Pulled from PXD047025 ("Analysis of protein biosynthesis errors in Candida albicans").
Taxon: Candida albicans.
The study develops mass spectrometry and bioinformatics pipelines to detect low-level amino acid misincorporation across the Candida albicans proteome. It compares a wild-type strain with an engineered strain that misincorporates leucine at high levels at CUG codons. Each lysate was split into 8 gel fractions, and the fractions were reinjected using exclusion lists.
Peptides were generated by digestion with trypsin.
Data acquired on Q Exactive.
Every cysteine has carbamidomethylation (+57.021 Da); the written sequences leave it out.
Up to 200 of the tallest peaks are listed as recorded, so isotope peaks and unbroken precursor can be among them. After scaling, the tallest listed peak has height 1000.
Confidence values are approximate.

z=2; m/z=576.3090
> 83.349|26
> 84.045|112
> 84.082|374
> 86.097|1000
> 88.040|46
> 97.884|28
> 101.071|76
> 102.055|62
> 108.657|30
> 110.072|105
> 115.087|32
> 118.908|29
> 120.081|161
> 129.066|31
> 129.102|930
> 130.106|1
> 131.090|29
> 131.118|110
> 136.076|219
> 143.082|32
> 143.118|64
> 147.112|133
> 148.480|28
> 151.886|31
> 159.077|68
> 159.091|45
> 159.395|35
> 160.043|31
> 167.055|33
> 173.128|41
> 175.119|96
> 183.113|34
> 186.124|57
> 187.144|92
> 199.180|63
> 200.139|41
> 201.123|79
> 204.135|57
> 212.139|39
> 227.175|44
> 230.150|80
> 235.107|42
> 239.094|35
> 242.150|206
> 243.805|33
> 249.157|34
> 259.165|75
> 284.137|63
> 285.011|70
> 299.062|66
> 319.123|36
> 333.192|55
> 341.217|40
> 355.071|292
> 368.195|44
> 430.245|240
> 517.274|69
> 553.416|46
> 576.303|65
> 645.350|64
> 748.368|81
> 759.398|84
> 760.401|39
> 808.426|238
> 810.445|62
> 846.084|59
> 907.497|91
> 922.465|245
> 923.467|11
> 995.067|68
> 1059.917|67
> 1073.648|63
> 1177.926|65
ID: TKYELSPWK (0.99)
Calculated mass: 1150.6023 Da | Precursor error: +1.0 ppm | Intensity explained: 52% | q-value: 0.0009 | Precursor neutral mass: 1150.603 Da | Order not shown by the fragments: T1-K2, E4-L5
Assigned peaks: 147.11 y(1); 333.19 y(2); 430.25 y(3); 517.27 y(4); 759.40 y(6); 922.47 y(7); 230.15 b(2); 129.10 y(1)-H2O; 212.14 b(2)-H2O; 576.30 parent 2+; 84.05 imm(E-H2O); 84.08 imm(K-NH3); 86.10 imm(L/I); 102.06 imm(E); 136.08 imm(Y); 159.09 imm(W); 130.11 y(1)-H2O 13C; 760.40 y(6) 13C; 923.47 y(7) 13C